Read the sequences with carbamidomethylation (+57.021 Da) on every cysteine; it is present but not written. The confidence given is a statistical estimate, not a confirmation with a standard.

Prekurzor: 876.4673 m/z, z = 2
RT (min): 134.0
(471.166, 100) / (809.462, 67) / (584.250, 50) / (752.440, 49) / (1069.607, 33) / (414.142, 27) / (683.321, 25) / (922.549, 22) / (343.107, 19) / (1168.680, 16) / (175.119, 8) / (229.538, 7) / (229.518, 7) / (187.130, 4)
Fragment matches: 175.12 y1; 752.44 y7; 809.46 y8; 922.55 y9; 1069.61 y10; 1168.68 y11; 343.11 b3; 414.14 b4; 471.17 b5; 584.25 b6; 683.32 b7
Best match: CAQ[Ammonia-loss]AGLVFIGPPAQAIR (prob. 75%)
Measured neutral mass: 1750.920 Da

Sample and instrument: Organism: Caenorhabditis elegans. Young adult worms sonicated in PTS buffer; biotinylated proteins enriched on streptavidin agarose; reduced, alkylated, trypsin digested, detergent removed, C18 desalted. The proteins had been digested by trypsin. MS/MS on Q Exactive HF, fragmentation by HCD.